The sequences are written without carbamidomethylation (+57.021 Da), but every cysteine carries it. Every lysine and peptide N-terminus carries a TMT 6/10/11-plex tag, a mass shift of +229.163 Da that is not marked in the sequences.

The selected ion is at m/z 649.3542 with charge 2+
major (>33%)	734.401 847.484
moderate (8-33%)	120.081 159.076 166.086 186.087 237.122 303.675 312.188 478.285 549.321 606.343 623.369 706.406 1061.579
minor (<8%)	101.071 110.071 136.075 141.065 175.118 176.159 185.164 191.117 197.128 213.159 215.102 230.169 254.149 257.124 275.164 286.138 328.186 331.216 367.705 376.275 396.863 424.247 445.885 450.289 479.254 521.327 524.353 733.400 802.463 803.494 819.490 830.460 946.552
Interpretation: TFAGQLVDAF
Estimated probability: 0.99
Modified residues: only the fixed ones
Error: +1.7 ppm
Cleavages seen: 9 of 9
Peak identities:
immonium Q	101.071
immonium F	120.081
y1	166.086
internal-LV-CO	185.164
internal-GQ	186.087
internal-LV	213.159
internal-VD	215.102
tag ion	230.169
y2	237.122
internal-AGQ	257.124
internal-VDA	286.138
internal-LVD	328.186
b1	331.216
a2	450.289
b2	478.285
a3	521.327
b3	549.321
b4	606.343
a5	706.406
b5	734.401
a6	819.490
b6-NH3	830.460
b6	847.484
b7	946.552
b8	1061.579

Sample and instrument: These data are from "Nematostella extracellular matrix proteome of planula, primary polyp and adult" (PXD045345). Organism(s): Nematostella vectensis. Proteins were proteolysed with trypsin. Data were collected on Q Exactive.